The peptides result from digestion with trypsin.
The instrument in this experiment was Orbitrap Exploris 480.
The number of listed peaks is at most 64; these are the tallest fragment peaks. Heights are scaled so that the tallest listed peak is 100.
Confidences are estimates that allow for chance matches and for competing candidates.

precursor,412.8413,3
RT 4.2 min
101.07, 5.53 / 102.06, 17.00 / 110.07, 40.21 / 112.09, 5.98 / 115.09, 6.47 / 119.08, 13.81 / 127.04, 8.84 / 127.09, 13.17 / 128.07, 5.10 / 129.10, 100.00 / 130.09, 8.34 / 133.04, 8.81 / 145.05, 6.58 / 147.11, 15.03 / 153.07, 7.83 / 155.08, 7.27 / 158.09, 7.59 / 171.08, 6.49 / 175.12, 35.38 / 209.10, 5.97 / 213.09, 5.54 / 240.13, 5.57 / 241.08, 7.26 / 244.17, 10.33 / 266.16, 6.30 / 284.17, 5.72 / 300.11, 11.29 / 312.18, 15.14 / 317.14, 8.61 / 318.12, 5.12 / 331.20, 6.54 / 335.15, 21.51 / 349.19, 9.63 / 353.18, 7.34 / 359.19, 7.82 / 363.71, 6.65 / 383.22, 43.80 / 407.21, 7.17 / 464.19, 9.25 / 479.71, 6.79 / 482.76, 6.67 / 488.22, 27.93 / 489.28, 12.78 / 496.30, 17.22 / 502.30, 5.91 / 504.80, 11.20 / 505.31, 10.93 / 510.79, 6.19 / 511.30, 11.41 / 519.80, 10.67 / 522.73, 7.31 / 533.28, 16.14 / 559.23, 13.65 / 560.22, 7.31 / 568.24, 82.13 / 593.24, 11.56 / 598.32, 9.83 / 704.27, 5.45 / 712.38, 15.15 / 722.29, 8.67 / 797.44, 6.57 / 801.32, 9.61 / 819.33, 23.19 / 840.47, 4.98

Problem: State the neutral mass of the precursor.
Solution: Neutral mass: 1235.502 Da; formula: (m/z − 1.00728) × 3.

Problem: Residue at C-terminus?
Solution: R, arginine.

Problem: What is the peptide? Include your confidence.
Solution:
  TC[Carbamidomethyl]RPEEEC[Carbamidomethyl]R 99%

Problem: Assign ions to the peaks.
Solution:
  175.12 y1
  335.15 y2
  593.24 y4
  819.33 y6
  488.22 y7 2+
  568.24 y8 2+
  158.09 y1-NH3
  317.14 y2-H2O
  318.12 y2-NH3
  704.27 y5-H2O
  801.32 y6-H2O
  479.71 y7-NH3 2+
  559.23 y8-H2O 2+
  102.06 Imm-E
  112.09 Imm-R-NH3
  133.04 Imm-C(cam)

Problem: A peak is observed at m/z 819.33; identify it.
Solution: The annotation at m/z 819.33 is y6, which stands for the last 6 residues (PEEECR), charge 1+.

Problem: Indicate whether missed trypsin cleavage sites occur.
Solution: Count: 0.

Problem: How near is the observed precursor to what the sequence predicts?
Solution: Calculated m/z 412.8414 implies an error of -0.2 ppm.

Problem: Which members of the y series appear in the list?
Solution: y1, y2, y4, y6, y7 and y8.